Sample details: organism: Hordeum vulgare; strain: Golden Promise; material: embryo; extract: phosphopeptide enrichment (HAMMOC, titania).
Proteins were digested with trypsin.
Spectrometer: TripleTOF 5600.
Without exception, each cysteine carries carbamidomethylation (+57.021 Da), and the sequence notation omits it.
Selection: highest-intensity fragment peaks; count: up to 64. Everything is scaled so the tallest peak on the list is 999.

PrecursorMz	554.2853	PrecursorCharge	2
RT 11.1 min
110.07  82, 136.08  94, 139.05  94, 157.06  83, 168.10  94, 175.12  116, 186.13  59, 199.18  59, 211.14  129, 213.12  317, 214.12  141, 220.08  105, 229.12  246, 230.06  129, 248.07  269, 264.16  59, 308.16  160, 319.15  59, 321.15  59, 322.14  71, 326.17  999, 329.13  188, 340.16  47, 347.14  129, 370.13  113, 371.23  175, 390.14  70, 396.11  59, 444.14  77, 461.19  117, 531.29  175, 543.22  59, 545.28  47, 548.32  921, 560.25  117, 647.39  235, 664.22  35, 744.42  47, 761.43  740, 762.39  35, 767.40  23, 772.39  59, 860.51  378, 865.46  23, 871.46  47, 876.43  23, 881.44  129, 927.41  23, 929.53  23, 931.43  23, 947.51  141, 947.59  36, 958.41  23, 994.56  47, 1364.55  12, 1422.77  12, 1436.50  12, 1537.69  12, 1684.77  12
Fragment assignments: 136.08 is imm(Y), 175.12 is y1, 211.14 is internal PL, 214.12 is internal VN, 220.08 is a2, 230.06 is b2-H2O, 248.07 is b2, 319.15 is a3, 321.15 is y2-NH3, 329.13 is b3-H2O, 347.14 is b3, 461.19 is b4, 531.29 is y4-NH3, 543.22 is b5-NH3, 545.28 is parent-H2O++, 548.32 is y4, 560.25 is b5, 647.39 is y5, 761.43 is y6, 860.51 is y7, 929.53 is y8-H2O, 947.51 is y8
Assignment: CSVNVPLYR - 99%
Elemental formula: C48H78N14O14S
Calculated mass: 1106.5543 Da
Precursor error: +1.6 ppm
Intensity explained: 56%
Cleavages seen: 6 of 8
Precursor neutral mass: 1106.556 Da
Order not shown by the fragments: P6-Y8